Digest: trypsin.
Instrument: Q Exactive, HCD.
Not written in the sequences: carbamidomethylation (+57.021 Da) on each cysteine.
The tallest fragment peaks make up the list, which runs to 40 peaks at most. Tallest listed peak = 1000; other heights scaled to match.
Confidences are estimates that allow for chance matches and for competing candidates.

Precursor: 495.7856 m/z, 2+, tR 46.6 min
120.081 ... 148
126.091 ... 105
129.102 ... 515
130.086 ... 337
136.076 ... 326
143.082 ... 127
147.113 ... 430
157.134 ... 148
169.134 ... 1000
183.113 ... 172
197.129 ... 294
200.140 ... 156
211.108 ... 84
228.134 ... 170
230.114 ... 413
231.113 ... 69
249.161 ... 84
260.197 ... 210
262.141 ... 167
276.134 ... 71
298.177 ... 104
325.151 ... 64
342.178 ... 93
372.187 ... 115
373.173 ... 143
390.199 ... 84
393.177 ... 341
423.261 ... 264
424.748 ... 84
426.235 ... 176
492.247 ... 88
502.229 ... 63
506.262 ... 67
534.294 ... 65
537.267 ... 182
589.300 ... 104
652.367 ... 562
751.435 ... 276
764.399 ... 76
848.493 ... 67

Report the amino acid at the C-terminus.
K (lysine).

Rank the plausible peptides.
{"AAPVTQYLK": 0.99}

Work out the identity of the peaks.
129.102 -> y(1)-18; 130.086 -> y(1)-17; 136.076 -> immonium Y; 143.082 -> b(2); 147.113 -> y(1); 260.197 -> y(2); 298.177 -> int PVT; 393.177 -> int TQY; 423.261 -> y(3); 424.748 -> y(7)^2; 426.235 -> int PVTQ; 492.247 -> int VTQY; 506.262 -> int TQYL; 534.294 -> y(4)-17; 589.300 -> int PVTQY; 652.367 -> y(5); 751.435 -> y(6); 848.493 -> y(7)

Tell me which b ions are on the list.
b2.

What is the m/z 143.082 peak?
m/z 143.082: b(2), the first 2 residues (AA), charge 1+.

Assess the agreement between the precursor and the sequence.
Calculated m/z 495.7846 implies an error of +2.1 ppm.

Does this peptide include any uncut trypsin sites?
Missed sites: 0.